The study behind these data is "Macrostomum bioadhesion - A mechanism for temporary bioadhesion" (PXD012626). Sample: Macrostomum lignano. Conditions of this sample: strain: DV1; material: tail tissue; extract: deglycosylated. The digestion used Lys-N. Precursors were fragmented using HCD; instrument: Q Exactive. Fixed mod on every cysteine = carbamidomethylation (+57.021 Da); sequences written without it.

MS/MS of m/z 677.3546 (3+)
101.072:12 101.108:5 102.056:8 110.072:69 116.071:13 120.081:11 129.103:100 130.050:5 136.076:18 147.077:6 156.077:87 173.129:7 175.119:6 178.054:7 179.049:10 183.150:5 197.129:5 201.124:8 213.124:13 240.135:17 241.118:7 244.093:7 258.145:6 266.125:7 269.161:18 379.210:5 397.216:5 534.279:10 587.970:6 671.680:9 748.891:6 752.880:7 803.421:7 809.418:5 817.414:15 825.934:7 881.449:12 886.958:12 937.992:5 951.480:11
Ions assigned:
* 156.077 = y1
* 110.072 = H immonium
* 269.161 = y2
* 240.135 = b2-18
* 817.414 = b13^2+
* 101.072 = Q immonium
* 881.449 = b14^2+
* 886.958 = y14^2+
* 951.480 = y15^2+
* 534.279 = y4
* 671.680 = prec-17^3+
* 102.056 = E immonium
* 266.125 = internal HQ
* 244.093 = internal QD
* 241.118 = b2-17
* 748.891 = b12^2+
* 258.145 = b2
* 397.216 = y3
* 379.210 = y3-18
* 101.108 = a1
* 937.992 = b15^2+
Top hit: KEVQLRQEIEQDHQLH
Certainty: fairly high, 90%
Molecular formula: C86H140N28O29; Calculated monoisotopic mass: 2029.0341 Da; Precursor error: +3.9 ppm; Matched intensity: 58%; Cleavages seen: 6 of 15; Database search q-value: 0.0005; Taxon: Macrostomum lignano; Cleavage: one end was not made by the enzyme